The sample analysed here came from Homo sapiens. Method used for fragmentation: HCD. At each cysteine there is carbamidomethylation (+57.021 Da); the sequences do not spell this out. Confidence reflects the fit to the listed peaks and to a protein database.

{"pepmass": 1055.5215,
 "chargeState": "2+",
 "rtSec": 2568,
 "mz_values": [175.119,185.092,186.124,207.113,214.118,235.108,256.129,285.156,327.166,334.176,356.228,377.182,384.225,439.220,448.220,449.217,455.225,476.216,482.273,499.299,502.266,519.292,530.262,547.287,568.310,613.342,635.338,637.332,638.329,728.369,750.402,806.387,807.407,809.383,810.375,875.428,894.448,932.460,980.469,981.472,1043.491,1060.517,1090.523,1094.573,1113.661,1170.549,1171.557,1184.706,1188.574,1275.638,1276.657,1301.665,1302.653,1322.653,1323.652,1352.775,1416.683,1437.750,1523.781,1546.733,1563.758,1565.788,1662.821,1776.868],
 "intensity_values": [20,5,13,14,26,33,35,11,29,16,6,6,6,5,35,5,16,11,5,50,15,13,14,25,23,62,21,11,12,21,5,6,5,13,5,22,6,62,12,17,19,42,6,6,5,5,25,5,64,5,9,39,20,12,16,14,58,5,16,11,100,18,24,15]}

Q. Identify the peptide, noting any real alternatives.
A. YAVNVFDIQQGFDNPQVR
Confidence in the match: near certain, 99%

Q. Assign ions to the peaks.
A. y1 (175.119), int(VN-CO) (186.124), a2 (207.113), int(VN) (214.118), b2 (235.108), int(AVN) (285.156), b3 (334.176), int(AVNV) (384.225), b4 (448.220), int(NVFD) (476.216), y4-NH3 (482.273), y4 (499.299), a5 (519.292), b5-NH3 (530.262), b5 (547.287), y5 (613.342), y6 (728.369), b7 (809.383), y8 (932.460), y9-NH3 (1043.491), y9 (1060.517), y10-NH3 (1171.557), y10 (1188.574), y11 (1301.665), y12 (1416.683), y13-NH3 (1546.733), y13 (1563.758), y14 (1662.821), y15 (1776.868)

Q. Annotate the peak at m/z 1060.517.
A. The m/z 1060.517 peak is y9, meaning the last 9 residues (QGFDNPQVR), charge 1+.

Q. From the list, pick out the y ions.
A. y1, y4, y5, y6, y8, y9, y10, y11, y12, y13, y14 and y15.